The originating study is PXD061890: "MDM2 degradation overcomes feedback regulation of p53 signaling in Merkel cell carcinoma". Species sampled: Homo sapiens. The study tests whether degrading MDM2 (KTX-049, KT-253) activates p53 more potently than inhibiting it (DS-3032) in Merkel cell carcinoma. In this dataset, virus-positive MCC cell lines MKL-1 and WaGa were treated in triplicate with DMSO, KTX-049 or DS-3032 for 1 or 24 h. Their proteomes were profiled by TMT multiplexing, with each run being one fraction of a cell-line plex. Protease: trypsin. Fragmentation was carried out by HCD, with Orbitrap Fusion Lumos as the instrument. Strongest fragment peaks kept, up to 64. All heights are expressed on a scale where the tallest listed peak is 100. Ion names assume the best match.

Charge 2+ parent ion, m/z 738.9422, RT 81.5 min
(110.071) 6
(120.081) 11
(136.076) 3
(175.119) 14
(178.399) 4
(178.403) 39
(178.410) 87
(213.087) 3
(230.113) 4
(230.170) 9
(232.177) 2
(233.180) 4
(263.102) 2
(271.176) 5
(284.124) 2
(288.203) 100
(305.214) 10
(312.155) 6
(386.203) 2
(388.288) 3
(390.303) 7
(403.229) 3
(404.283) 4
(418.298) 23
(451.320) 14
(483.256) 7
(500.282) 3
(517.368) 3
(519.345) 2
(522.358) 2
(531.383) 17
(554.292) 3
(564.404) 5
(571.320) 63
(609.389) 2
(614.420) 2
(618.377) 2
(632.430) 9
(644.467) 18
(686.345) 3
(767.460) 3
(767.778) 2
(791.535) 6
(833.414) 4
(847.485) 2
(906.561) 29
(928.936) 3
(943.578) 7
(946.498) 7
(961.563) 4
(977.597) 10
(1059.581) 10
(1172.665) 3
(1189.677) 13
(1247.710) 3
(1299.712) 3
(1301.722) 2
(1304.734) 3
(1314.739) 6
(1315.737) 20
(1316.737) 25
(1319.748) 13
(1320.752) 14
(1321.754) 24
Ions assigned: y1 +R at 175.119, y2 +L at 288.203, y3 +D at 403.229, y4 +P at 500.282, y5 +A at 571.320, y6 +D at 686.345, y7 +F at 833.414, y8 +L at 946.498, y9 +L at 1059.581, b1 +(+304.21)-L at 418.298, b2 +L at 531.383, b3 +L at 644.467, b4 +F at 791.535, b5 +D at 906.561, b6 +A at 977.597, b8 +PD at 1189.677, y2-NH3 at 271.176, y3-NH3 at 386.203, y4-NH3 at 483.256, y5-NH3 at 554.292, a1 at 390.303, PD internal at 213.087, FD internal at 263.102, DAP internal at 284.124, imm(F) at 120.081, whole tag at 305.214
Call: (+304.21)-LLLFDAPDLR (0.99)
Mods: a TMTpro tag on the N-terminus | Error: +1.8 ppm | Backbone bonds with an ion: 9 of 9 | Observed mass: 1475.870 Da